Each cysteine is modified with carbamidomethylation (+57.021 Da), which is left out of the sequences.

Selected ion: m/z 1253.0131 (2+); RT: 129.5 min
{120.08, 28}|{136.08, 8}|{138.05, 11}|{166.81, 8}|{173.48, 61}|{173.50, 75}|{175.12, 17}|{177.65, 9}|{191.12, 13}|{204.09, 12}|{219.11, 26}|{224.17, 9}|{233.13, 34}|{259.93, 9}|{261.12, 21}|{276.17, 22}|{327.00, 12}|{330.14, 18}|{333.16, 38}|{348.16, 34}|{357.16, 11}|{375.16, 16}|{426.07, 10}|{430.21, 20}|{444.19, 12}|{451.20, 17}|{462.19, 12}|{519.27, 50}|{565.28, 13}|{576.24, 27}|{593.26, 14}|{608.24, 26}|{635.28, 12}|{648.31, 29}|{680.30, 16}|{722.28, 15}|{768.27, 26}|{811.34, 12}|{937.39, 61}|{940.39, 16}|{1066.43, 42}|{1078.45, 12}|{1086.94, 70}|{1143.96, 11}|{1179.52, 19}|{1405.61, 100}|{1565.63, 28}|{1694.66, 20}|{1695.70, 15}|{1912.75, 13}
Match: FANPYSMECPELECEEGWTR
Confidence in the match: 99%
Alternative assignments: -
Modifications: only the fixed ones
Chemical formula: C107H153N27O37S3
Theoretical neutral mass: 2504.0083 Da
Error: +1.3 ppm
Share of listed intensity explained: 73%
Backbone bonds with an ion: 15 of 19
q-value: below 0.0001
Stretches of unproven order: F1-A2, P10-E11, C14-E15, G17-W18
Explained peaks: immonium F (120.08), immonium Y (136.08), y1 (175.12), a2 (191.12), b2 (219.11), internal PY-CO (233.13), internal PY (261.12), y2 (276.17), internal PYS-H2O (330.14), b3 (333.16), internal PYS (348.16), internal NPY (375.16), b4 (430.21), y4 (519.27), a5 (565.28), b5-NH3 (576.24), b5 (593.26), internal PYSME (608.24), y5 (648.31), b6 (680.30), internal PYSMEC (768.27), b7 (811.34), y7 (937.39), b8 (940.39), y8 (1066.43), y17++ (1086.94), y18++ (1143.96), y9 (1179.52), y11 (1405.61), y12 (1565.63), y13 (1694.66), y15 (1912.75)

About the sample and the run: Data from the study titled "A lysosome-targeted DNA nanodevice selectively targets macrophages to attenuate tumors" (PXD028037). Biological source: Mus musculus. Protease: trypsin. Mass spectrometer: Orbitrap Fusion Lumos. Fragmentation method: HCD.